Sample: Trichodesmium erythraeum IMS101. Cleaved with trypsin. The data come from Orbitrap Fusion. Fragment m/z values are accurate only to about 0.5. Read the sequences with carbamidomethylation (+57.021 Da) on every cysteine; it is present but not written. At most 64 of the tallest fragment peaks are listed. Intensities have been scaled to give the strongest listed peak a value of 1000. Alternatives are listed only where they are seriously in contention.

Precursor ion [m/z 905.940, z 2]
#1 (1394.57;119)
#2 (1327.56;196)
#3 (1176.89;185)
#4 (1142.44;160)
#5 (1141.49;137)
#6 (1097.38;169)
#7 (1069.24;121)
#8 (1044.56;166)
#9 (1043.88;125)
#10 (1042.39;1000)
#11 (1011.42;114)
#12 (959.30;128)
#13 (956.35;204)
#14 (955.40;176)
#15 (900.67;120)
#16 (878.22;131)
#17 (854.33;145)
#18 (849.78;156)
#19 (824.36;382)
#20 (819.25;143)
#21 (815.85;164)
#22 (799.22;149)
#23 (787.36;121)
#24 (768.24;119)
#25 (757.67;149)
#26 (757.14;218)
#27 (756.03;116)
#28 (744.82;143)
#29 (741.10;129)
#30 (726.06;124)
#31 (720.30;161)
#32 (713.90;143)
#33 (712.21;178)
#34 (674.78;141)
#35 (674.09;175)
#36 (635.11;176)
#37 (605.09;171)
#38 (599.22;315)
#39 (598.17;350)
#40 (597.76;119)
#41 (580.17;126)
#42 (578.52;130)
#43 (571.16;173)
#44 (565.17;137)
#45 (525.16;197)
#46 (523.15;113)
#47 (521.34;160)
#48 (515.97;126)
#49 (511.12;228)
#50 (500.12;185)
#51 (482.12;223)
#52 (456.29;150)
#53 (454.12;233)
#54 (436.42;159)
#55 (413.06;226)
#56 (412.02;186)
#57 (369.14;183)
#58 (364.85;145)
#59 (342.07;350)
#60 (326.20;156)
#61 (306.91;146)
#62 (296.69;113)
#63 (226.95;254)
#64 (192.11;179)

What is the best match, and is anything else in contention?
GISPEDAVSMIISGFCK, probability 99%

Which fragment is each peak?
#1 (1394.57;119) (?)
#2 (1327.56;196) (y12)
#3 (1176.89;185) (?)
#4 (1142.44;160) (?)
#5 (1141.49;137) (y10)
#6 (1097.38;169) (?)
#7 (1069.24;121) (?)
#8 (1044.56;166) (?)
#9 (1043.88;125) (?)
#10 (1042.39;1000) (y9)
#11 (1011.42;114) (?)
#12 (959.30;128) (?)
#13 (956.35;204) (?)
#14 (955.40;176) (y8)
#15 (900.67;120) (?)
#16 (878.22;131) (?)
#17 (854.33;145) (?)
#18 (849.78;156) (?)
#19 (824.36;382) (y7)
#20 (819.25;143) (?)
#21 (815.85;164) (?)
#22 (799.22;149) (?)
#23 (787.36;121) (?)
#24 (768.24;119) (?)
#25 (757.67;149) (?)
#26 (757.14;218) (?)
#27 (756.03;116) (?)
#28 (744.82;143) (?)
#29 (741.10;129) (?)
#30 (726.06;124) (?)
#31 (720.30;161) (?)
#32 (713.90;143) (?)
#33 (712.21;178) (?)
#34 (674.78;141) (?)
#35 (674.09;175) (?)
#36 (635.11;176) (?)
#37 (605.09;171) (?)
#38 (599.22;315) (?)
#39 (598.17;350) (y5)
#40 (597.76;119) (?)
#41 (580.17;126) (y5-H2O)
#42 (578.52;130) (?)
#43 (571.16;173) (a6)
#44 (565.17;137) (?)
#45 (525.16;197) (?)
#46 (523.15;113) (?)
#47 (521.34;160) (?)
#48 (515.97;126) (?)
#49 (511.12;228) (y4)
#50 (500.12;185) (?)
#51 (482.12;223) (?)
#52 (456.29;150) (?)
#53 (454.12;233) (y3)
#54 (436.42;159) (?)
#55 (413.06;226) (?)
#56 (412.02;186) (?)
#57 (369.14;183) (?)
#58 (364.85;145) (?)
#59 (342.07;350) (?)
#60 (326.20;156) (?)
#61 (306.91;146) (?)
#62 (296.69;113) (?)
#63 (226.95;254) (?)
#64 (192.11;179) (?)

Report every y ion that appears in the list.
y3, y4, y5, y7, y8, y9, y10 and y12.

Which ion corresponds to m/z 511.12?
The m/z 511.12 peak is y4, meaning the last 4 residues (GFCK), charge 1+.